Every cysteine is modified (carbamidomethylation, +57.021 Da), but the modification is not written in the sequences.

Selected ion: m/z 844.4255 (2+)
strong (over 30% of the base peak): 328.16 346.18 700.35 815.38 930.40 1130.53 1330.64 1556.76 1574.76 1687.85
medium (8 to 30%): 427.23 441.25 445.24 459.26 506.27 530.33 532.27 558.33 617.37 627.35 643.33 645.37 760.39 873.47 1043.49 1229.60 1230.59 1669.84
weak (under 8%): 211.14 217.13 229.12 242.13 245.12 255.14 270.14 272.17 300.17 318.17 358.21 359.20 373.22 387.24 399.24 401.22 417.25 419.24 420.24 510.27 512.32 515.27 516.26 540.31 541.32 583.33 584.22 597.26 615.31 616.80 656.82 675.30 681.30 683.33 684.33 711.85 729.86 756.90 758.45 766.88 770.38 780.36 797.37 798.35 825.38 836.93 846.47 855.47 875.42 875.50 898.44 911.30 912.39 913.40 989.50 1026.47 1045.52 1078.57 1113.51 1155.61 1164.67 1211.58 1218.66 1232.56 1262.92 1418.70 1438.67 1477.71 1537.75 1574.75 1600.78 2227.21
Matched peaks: 272.17 -> y2+ +PR; 419.24 -> y3+ +F; 506.27 -> y4+ +S; 643.33 -> y5+ +H; 700.35 -> y6+ +G; 815.38 -> y7+ +N(deam); 930.40 -> y8+ +D; 1043.49 -> y9+ +L; 1130.53 -> y10+ +S; 1229.60 -> y11+ +V; 615.31 -> y11++; 1330.64 -> y12+ +T; 1477.71 -> y13+ +F; 1574.76 -> y14+ +P; 211.14 -> b2+ +IP; 358.21 -> b3+ +F; 459.26 -> b4+ +T; 558.33 -> b5+ +V; 645.37 -> b6+ +S; 758.45 -> b7+ +L; 873.47 -> b8+ +D; 1045.52 -> b10+ +N(deam)G; 255.14 -> y2-NH3+; 683.33 -> y6-NH3+; 797.37 -> y7-H2O+; 798.35 -> y7-NH3+; 912.39 -> y8-H2O+; 1026.47 -> y9-NH3+; 1113.51 -> y10-NH3+; 1211.58 -> y11-H2O+; 656.82 -> y12-H2O++; 1556.76 -> y14-H2O+; 441.25 -> b4-H2O+; 540.31 -> b5-H2O+; 627.35 -> b6-H2O+; 855.47 -> b8-H2O+; 530.33 -> a5+; 617.37 -> a6+; 1687.85 -> parent+; 229.12 -> internal LD; 328.16 -> internal PFT-H2O; 346.18 -> internal PFT; 445.24 -> internal PFTV; 532.27 -> internal PFTVS
Interpretation: IPFTVSLDN(deam)GHSFPR [very high]
PTMs: deamidation on N9; Calculated mass: 1686.8366 Da; Cleavages seen: 13 of 14; Protein match: Sushi domain-containing protein 2 (SUSD2, Q9UGT4); Protein's organism: Homo sapiens; Precursor neutral mass: 1686.836 Da; Stretches of unproven order: P14-R15

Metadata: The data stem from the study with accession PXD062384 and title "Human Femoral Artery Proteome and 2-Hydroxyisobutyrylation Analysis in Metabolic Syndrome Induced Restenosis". This one is from Homo sapiens. Enzyme: trypsin. For these measurements the instrument was timsTOF Pro. Charge deconvolution was applied to those fragments whose charge was readable.